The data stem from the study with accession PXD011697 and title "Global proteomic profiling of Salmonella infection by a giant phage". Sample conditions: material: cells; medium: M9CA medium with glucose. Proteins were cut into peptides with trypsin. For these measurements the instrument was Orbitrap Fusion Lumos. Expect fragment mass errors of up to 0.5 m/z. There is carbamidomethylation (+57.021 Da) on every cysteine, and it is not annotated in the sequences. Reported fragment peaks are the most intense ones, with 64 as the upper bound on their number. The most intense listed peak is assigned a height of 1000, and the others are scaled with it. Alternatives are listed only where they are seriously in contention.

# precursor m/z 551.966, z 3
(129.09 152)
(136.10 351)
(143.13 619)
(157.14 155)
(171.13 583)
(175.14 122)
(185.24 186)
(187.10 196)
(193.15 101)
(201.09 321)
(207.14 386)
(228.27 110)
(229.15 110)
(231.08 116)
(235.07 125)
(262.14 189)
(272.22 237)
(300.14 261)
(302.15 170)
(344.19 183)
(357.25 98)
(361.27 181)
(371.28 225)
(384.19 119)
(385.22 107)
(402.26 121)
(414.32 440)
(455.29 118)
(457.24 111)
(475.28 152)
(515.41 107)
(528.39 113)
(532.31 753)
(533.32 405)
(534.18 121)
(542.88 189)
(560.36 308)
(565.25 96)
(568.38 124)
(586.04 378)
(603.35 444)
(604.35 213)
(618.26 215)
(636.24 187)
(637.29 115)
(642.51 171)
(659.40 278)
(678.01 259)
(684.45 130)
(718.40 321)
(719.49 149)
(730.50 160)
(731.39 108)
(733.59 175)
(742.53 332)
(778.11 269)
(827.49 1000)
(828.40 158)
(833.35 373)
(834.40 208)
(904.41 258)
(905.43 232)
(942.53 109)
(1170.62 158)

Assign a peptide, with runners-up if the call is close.
VAEAINNDPAVGDKLK, 0.99

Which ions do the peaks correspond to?
129.09: y1-H2O | 143.13: a2 | 171.13: b2 | 272.22: a3 | 300.14: b3 | 371.28: b4 or y3-NH3 | 414.32: b8++ or y8++ | 560.36: y5 | 586.04: y11++ | 642.51: y12++ | 659.40: y6 | 678.01: y13++ | 730.50: y7 | 733.59: y14-H2O++ | 742.53: y14++ | 778.11: y15++ | 827.49: y8 | 828.40: y8 M+1 | 942.53: y9 | 1170.62: y11

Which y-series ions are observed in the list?
y5, y6, y7, y8, y9, y11, y12, y13, y14 and y15.